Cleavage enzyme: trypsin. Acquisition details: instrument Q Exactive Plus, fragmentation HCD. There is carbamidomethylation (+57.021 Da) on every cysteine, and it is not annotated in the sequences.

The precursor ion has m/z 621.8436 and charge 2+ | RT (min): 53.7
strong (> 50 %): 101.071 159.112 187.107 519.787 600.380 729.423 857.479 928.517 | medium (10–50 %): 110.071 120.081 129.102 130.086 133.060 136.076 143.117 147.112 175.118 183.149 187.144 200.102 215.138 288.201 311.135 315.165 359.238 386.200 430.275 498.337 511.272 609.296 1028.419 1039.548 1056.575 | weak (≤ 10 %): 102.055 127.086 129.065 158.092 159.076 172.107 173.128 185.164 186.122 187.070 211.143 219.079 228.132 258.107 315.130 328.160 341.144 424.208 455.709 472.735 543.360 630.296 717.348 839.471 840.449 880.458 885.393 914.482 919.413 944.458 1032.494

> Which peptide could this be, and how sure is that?
SVQAQEGIAALR
Reliability: almost certain

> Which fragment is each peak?
175.118 [y1], 288.201 [y2], 359.238 [y3], 430.275 [y4], 543.360 [y5], 600.380 [y6], 729.423 [y7], 857.479 [y8], 928.517 [y9], 1056.575 [y10], 187.107 [b2], 315.165 [b3], 386.200 [b4], 158.092 [y1-NH3], 839.471 [y8-H2O], 840.449 [y8-NH3], 1039.548 [y10-NH3], 519.787 [y10-H2O++], 159.112 [a2], 159.076 [EG-CO internal], 172.107 [QA-CO internal], 187.070 [EG internal], 200.102 [QA internal], 228.132 [VQ internal], 258.107 [QE internal], 315.130 [QEG internal], 328.160 [QAQ internal], 101.071 [imm Q], 102.055 [imm E]

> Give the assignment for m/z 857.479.
You are looking at y8 at m/z 857.479, which corresponds to the last 8 residues (QEGIAALR), charge 1+.

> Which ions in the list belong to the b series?
b2, b3 and b4.

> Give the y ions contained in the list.
y1, y2, y3, y4, y5, y6, y7, y8, y9 and y10.